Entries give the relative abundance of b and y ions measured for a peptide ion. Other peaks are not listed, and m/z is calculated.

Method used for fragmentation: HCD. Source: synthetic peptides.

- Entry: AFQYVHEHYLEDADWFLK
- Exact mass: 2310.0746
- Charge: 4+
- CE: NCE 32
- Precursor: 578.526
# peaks
147.113=77.9 y1
219.113=58.1 b2
260.197=81.0 y2
347.171=14.1 b3
407.265=78.4 y3
506.735=44.9 b8²⁺
510.235=10.7 b4
588.267=33.5 b9²⁺
593.345=100.0 y4
609.303=12.2 b5
644.809=14.7 b10²⁺
698.330=13.4 y16³⁺
708.372=75.5 y5
766.844=56.5 b12²⁺
779.409=29.0 y6
851.897=16.6 y13²⁺
859.876=23.7 b14²⁺
894.436=62.1 y7
982.963=36.3 y15²⁺
1012.464=16.0 b8
1023.478=63.3 y8
1136.562=25.5 y9
1175.527=12.2 b9
1436.684=12.7 y11

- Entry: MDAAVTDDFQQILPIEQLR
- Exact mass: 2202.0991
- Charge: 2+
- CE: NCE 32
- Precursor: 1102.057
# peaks
175.119=11.9 y1
318.112=24.4 b3
389.149=21.0 b4
416.262=9.2 y3
488.217=12.6 b5
545.304=8.4 y4
755.441=100.0 y6
868.525=52.4 y7
981.609=12.9 y8
1109.668=18.2 y9
1237.726=15.1 y10
1384.795=14.0 y11
1499.822=8.5 y12
1715.896=15.8 y14

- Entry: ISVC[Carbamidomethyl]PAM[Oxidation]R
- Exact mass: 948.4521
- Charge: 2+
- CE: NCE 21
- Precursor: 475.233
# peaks
175.119=2.1 y1
201.123=30.9 b2
300.192=5.8 b3
325.641=25.6 y5²⁺
375.175=67.5 y6²⁺
393.191=0.8 y3
418.691=19.2 y7²⁺
460.222=15.5 b4
490.244=100.0 y4
650.275=84.6 y5
749.343=49.6 y6
836.375=49.7 y7

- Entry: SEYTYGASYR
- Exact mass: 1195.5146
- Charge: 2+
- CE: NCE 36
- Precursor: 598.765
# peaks
175.119=27.8 y1
217.082=81.9 b2
338.182=8.1 y2
358.672=1.4 y6²⁺
380.145=9.0 b3
425.214=15.6 y3
481.193=3.7 b4
496.251=14.4 y4
553.273=90.9 y5
716.336=100.0 y6
817.384=92.7 y7
980.447=79.9 y8
1109.490=1.3 y9

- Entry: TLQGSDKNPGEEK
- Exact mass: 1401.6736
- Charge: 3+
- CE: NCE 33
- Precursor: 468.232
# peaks
147.113=16.9 y1
215.139=33.3 b2
276.155=27.0 y2
280.140=18.4 y5²⁺
343.198=2.7 b3
401.209=10.2 y7²⁺
405.198=4.2 y3
458.722=6.4 y8²⁺
462.219=19.2 y4
502.238=11.0 y9²⁺
530.749=48.9 y10²⁺
559.272=100.0 y5
594.778=26.0 y11²⁺
602.278=2.1 b6
651.320=11.5 y12²⁺
673.315=25.1 y6
801.410=9.9 y7
844.416=3.1 b8
916.437=4.9 y8
1003.469=4.8 y9
1060.491=7.5 y10

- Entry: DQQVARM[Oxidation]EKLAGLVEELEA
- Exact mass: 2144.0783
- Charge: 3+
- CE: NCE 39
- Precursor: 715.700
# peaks
219.098=17.1 y2
244.093=100.0 b2
332.182=4.5 y3
372.151=90.3 b3
471.220=33.5 b4
551.769=5.3 b9²⁺
608.311=26.7 b10²⁺
643.830=12.9 b11²⁺
672.340=18.6 b12²⁺
698.358=32.7 b6
728.882=31.3 b13²⁺
778.417=18.6 b14²⁺
842.938=7.5 b15²⁺
845.393=11.8 b7
907.459=16.4 b16²⁺
974.436=42.5 b8
1215.615=9.1 b10

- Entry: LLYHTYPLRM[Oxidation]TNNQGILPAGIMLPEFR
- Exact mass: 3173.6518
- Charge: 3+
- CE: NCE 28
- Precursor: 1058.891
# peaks
175.119=6.5 y1
322.187=13.4 y2
527.298=11.4 b4
548.283=13.9 y4
565.805=16.0 y10²⁺
628.345=13.7 b5
791.409=7.5 b6
792.407=21.0 y6
881.441=9.8 b14²⁺
909.951=24.2 b15²⁺
962.513=15.7 y8
966.493=34.6 b16²⁺
1023.035=40.9 b17²⁺
1130.603=100.0 y10
1192.632=12.1 y21²⁺
1243.687=22.6 y11
1274.164=10.3 y22²⁺
1324.688=11.9 y23²⁺
1413.792=9.4 y13

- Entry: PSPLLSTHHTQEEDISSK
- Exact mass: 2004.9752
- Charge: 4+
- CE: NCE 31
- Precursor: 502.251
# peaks
147.113=60.5 y1
185.092=100.0 b2
234.145=46.3 y2
282.145=7.5 b3
321.177=95.4 y3
395.229=95.2 b4
400.544=19.5 b11³⁺
434.261=61.5 y4
437.537=5.5 y11³⁺
443.558=22.5 b12³⁺
485.759=7.0 b9²⁺
486.572=10.1 b13³⁺
500.230=13.5 y13³⁺
508.313=19.9 b5
524.914=18.5 b14³⁺
536.283=12.8 b10²⁺
549.288=87.2 y5
587.273=41.6 y10²⁺
600.312=14.7 b11²⁺
607.971=81.5 y16³⁺
636.981=26.8 y17³⁺
655.802=33.0 y11²⁺
664.833=21.1 b12²⁺
678.330=42.3 y6
706.326=26.8 y12²⁺
749.842=66.2 y13²⁺
786.868=26.6 b14²⁺
806.384=51.7 y14²⁺
807.373=56.0 y7
833.452=8.9 b8
862.926=22.7 y15²⁺
1036.479=10.1 y9
1173.538=8.4 y10

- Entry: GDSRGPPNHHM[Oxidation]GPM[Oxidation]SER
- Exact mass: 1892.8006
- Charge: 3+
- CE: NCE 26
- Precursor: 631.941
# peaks
175.119=10.3 y1
459.712=18.0 b9²⁺
488.702=100.0 y8²⁺
528.242=90.7 b10²⁺
557.232=44.5 y9²⁺
601.760=54.3 b11²⁺
692.303=21.6 y6
781.359=14.8 b8
839.339=40.0 y7
860.352=16.6 b16²⁺
918.418=56.4 b9

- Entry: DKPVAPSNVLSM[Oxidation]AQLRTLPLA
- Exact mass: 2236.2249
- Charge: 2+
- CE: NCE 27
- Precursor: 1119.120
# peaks
244.129=4.0 b2
300.192=19.1 y3
440.250=9.1 b4
511.287=52.2 b5
670.425=6.3 y6
783.509=3.3 y7
862.462=5.0 b16²⁺
863.980=17.7 y16²⁺
899.498=9.4 y17²⁺
908.484=7.4 b9
912.985=4.3 b17²⁺
969.527=79.2 b18²⁺
982.604=6.0 y9
997.559=100.0 y19²⁺
1021.568=7.0 b10
1061.606=42.5 y20²⁺
1074.596=18.0 b20²⁺
1129.640=4.0 y10
1216.672=10.8 y11
1329.756=6.7 y12